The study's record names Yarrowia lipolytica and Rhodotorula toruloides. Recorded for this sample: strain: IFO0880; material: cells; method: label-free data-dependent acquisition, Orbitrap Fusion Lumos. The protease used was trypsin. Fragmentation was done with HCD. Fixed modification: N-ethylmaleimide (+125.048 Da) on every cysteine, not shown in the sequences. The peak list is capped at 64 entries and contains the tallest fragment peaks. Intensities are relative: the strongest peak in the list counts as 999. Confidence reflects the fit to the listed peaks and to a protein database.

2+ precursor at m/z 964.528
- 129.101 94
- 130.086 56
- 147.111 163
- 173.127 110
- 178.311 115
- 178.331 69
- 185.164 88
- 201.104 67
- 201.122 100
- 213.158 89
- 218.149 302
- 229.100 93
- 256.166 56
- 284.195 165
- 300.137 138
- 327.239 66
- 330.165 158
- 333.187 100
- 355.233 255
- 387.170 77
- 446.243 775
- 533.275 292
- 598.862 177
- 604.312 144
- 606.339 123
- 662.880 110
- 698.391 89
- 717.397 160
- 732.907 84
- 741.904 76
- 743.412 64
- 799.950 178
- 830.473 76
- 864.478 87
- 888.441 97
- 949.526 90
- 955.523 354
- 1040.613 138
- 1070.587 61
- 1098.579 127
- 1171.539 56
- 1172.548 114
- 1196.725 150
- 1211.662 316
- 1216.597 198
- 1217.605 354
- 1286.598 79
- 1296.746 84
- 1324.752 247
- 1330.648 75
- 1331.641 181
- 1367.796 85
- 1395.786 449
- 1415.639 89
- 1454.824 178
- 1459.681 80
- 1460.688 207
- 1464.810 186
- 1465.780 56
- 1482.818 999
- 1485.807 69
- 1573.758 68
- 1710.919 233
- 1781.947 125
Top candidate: SLELSSDRPIILASPMAK (firm)
Mods: none | Formula: C84H146N22O27S | Monoisotopic mass: 1927.0448 Da | Share of listed intensity explained: 75% | Bonds covered: 12 of 17 | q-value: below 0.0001 | Order taken from the database: S1-L2, S5-D7, P9-I10, P15-M16
Peaks accounted for:
- 129.101 94 y1-H2O
- 130.086 56 y1-NH3
- 147.111 163 y1
- 173.127 110 a2
- 178.311 115 n/a
- 178.331 69 n/a
- 185.164 88 n/a
- 201.104 67 int PM-CO
- 201.122 100 b2
- 213.158 89 n/a
- 218.149 302 y2
- 229.100 93 int PM
- 256.166 56 n/a
- 284.195 165 n/a
- 300.137 138 int PMA
- 327.239 66 n/a
- 330.165 158 b3
- 333.187 100 n/a
- 355.233 255 n/a
- 387.170 77 int ASPM
- 446.243 775 y4
- 533.275 292 y5
- 598.862 177 y11++
- 604.312 144 y6
- 606.339 123 b11++
- 662.880 110 b12++
- 698.391 89 b13++
- 717.397 160 y7
- 732.907 84 b14-H2O++
- 741.904 76 b14++
- 743.412 64 y14++
- 799.950 178 y15++
- 830.473 76 y8
- 864.478 87 y16++
- 888.441 97 b8
- 949.526 90 n/a
- 955.523 354 precursor-H2O++
- 1040.613 138 y10
- 1070.587 61 a10
- 1098.579 127 b10
- 1171.539 56 n/a
- 1172.548 114 n/a
- 1196.725 150 y11
- 1211.662 316 b11
- 1216.597 198 n/a
- 1217.605 354 n/a
- 1286.598 79 n/a
- 1296.746 84 a12
- 1324.752 247 b12
- 1330.648 75 n/a
- 1331.641 181 n/a
- 1367.796 85 a13
- 1395.786 449 b13
- 1415.639 89 n/a
- 1454.824 178 a14
- 1459.681 80 n/a
- 1460.688 207 n/a
- 1464.810 186 b14-H2O
- 1465.780 56 b14-NH3
- 1482.818 999 b14
- 1485.807 69 y14
- 1573.758 68 n/a
- 1710.919 233 b16
- 1781.947 125 b17